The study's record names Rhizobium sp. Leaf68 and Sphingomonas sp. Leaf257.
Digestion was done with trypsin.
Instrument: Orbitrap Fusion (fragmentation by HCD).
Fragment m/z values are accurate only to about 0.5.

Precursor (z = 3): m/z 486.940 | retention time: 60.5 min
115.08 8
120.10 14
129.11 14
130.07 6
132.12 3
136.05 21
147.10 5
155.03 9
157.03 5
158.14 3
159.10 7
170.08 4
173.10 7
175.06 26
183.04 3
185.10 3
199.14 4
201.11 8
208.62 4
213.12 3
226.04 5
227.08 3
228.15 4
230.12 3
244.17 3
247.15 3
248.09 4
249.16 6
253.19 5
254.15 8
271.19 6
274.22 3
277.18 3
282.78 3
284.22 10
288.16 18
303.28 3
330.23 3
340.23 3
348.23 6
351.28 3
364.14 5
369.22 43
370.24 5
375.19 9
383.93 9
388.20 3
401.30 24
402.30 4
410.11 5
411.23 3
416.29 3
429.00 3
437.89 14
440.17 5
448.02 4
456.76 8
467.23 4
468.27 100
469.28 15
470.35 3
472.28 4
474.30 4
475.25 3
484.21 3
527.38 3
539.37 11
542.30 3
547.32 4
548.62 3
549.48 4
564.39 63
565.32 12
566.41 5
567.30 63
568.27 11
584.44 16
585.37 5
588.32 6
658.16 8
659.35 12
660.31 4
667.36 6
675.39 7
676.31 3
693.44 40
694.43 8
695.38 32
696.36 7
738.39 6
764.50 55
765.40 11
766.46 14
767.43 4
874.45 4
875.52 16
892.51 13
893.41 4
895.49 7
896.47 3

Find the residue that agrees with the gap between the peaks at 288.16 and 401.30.
Measured gap 113.14 versus residue mass 113.08: a match to leucine or isoleucine (L/I).

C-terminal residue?
Arginine (R).

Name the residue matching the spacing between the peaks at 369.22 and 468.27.
With a residue mass of 99.07, valine (V) matches the gap of 99.05.

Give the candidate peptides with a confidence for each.
RPDVVQAEYLLR, probability 0.99

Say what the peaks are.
[(468.27, "b4"), (564.39, "y4"), (567.30, "b5"), (764.50, "y6"), (369.22, "b3"), (693.44, "y5"), (695.38, "b6"), (175.06, "y1"), (401.30, "y3"), (136.05, "immonium Y"), (288.16, "y2"), (875.52, "y7-17"), (469.28, "b4 13C"), (437.89, "y7-18^2"), (766.46, "b7"), (129.11, "a1"), (892.51, "y7"), (565.32, "y4 13C"), (539.37, "a5"), (568.27, "b5 13C"), (765.40, "y6 13C"), (284.22, "b5^2"), (375.19, "b7-17^2 or b7-18^2"), (383.93, "b7^2"), (694.43, "y5 13C"), (254.15, "b2"), (675.39, "y5-18"), (696.36, "b6 13C"), (895.49, "b8"), (370.24, "b3 13C"), (893.41, "y7 13C"), (402.30, "y3 13C"), (767.43, "b7 13C"), (896.47, "b8 13C"), (676.31, "y5-18 13C")]